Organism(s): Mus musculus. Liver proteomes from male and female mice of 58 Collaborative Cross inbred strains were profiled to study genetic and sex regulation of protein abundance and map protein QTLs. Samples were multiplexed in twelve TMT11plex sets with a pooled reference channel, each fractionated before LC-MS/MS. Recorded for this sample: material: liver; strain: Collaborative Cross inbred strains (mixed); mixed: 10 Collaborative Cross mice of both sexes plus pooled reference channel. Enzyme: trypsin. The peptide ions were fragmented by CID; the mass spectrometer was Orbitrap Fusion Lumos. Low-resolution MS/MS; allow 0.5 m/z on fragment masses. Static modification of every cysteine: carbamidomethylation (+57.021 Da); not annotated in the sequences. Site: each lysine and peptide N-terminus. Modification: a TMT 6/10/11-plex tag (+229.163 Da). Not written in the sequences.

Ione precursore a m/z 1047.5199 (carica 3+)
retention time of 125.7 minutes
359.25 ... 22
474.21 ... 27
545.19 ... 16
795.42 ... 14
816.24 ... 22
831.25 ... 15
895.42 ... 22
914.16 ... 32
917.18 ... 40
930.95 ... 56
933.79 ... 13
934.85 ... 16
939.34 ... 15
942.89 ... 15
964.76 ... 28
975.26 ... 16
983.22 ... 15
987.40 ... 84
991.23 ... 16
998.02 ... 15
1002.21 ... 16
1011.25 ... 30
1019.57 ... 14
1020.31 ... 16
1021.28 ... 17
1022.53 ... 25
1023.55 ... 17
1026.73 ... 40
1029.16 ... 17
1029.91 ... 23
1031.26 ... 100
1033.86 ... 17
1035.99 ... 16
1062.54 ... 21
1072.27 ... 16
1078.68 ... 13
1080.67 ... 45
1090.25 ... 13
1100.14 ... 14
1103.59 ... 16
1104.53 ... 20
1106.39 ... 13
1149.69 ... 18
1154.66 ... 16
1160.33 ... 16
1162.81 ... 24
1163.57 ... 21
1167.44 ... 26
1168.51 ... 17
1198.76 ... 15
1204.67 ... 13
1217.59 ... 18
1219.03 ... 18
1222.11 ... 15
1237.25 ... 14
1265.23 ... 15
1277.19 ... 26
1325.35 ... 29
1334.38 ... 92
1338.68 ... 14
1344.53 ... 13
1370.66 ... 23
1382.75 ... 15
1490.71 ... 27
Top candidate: MLLGM[+15.9949]EAAGSAGGVVEAAISYTGDVADPSR (0.50) or M[+15.9949]LLGMEAAGSAGGVVEAAISYTGDVADPSR (0.40)
The peaks do not settle the modification site.
Precursor neutral mass: 3139.538 Da
Identified fragments (top candidate): y3 359.25, y5 545.19, y8 816.24, y9 917.18, y10 1080.67, y11 1167.44, y21 2+ 1011.25, b8 1062.54, b14 1490.71, b15 2+ 795.42, b18 2+ 930.95, b19 2+ 987.40, b20 2+ 1031.26, b21-H2O 2+ 1103.59, b27-H2O 2+ 1382.75, y4 or b2 474.21, b26 2+ or y28 2+ 1334.38, y11 M+1 1168.51